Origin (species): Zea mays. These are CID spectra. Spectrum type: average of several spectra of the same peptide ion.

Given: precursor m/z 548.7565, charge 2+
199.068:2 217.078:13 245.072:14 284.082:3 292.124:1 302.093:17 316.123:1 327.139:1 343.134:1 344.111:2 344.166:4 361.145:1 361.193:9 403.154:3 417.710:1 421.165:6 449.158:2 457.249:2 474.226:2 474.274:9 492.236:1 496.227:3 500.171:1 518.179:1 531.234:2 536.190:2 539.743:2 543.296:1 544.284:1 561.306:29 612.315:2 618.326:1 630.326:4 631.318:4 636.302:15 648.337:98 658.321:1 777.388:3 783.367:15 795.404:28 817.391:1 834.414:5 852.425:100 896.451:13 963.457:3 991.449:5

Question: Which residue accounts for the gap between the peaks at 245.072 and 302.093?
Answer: Here the gap is 57.021, a match for glycine (G) with its residue mass of 57.021.

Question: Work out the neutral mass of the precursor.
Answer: By the relation M = (m/z − 1.00728) × 2, M is 1095.498 Da.

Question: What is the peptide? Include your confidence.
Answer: DEGFSSLWR [99%]

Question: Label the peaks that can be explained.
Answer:
852.425 y7
648.337 y5
561.306 y4
795.404 y6
302.093 b3
245.072 b2
217.078 a2
474.274 y3
361.193 y2
421.165 a4
834.414 y7-H2O
344.166 y2-NH3
630.326 y5-H2O
631.318 y5-NH3
284.082 b3-H2O
963.457 y8-H2O
777.388 y6-H2O
539.743 p-H2O²⁺
449.158 b4
474.226 int(SSLW)
457.249 y3-NH3
536.190 b5
544.284 y4-NH3
518.179 b5-H2O
417.710 y7-H2O²⁺
543.296 y4-H2O
292.124 int(GFS)

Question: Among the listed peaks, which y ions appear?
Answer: y2, y3, y4, y5, y6 and y7.

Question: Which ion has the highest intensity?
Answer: The m/z 852.425 peak is y7, meaning the last 7 residues (GFSSLWR), charge 1+.

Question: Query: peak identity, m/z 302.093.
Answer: The annotation at m/z 302.093 is b3, which stands for the first 3 residues (DEG), charge 1+.

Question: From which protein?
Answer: ADP,ATP carrier protein 1, mitochondrial (ANT1, P04709), residues 144 to 152 (other genes whose proteins hold it: 1).